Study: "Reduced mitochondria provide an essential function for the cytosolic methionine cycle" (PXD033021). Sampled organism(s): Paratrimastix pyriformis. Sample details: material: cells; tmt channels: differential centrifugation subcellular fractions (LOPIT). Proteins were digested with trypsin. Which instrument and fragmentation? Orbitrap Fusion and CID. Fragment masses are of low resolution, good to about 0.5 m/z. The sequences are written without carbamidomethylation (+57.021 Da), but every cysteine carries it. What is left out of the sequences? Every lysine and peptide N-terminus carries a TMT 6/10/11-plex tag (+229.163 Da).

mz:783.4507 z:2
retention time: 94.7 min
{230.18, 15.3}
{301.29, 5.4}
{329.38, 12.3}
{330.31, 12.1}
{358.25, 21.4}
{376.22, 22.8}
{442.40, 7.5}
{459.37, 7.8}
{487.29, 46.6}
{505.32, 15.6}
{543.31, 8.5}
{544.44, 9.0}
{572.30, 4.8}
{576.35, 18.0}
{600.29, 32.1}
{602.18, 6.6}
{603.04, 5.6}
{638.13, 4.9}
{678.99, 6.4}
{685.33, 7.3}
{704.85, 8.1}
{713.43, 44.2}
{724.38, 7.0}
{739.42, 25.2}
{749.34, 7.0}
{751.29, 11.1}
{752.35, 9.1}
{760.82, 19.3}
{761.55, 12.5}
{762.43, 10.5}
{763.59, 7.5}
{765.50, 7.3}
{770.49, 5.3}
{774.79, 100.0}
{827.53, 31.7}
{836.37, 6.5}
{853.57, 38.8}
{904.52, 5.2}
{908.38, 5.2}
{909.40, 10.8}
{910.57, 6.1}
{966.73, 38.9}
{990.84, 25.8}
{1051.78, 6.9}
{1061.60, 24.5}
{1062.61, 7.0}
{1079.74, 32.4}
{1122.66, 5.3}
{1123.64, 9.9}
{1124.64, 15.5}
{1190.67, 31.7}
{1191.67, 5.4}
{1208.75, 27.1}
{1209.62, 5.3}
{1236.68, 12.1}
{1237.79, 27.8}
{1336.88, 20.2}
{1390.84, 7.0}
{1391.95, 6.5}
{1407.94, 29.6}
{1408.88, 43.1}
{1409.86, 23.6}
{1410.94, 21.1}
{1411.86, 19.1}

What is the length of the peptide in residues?
Residue count: 9.

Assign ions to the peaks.
mz,ion
376.22,y1 +K
505.32,y2 +E
576.35,y3 +A
739.42,y4 +Y
853.57,y5 +N
966.73,y6 +L
1079.74,y7 +L
1208.75,y8 +E
358.25,b1 +Q
487.29,b2 +E
600.29,b3 +L
713.43,b4 +L
827.53,b5 +N
1061.60,b7 +YA
1190.67,b8 +E
836.37,y5-NH3
459.37,a2
572.30,a3
774.79,precursor-H2O 2+
1209.62,y8 iso1

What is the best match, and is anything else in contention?
QELLNYAEK (99%)

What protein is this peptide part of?
Nucleoprotein TPR (PAPYR_10645, A0ABQ8U850), residues 368 to 376.

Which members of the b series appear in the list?
b1, b2, b3, b4, b5, b7 and b8.

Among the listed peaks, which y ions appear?
y1, y2, y3, y4, y5, y6, y7 and y8.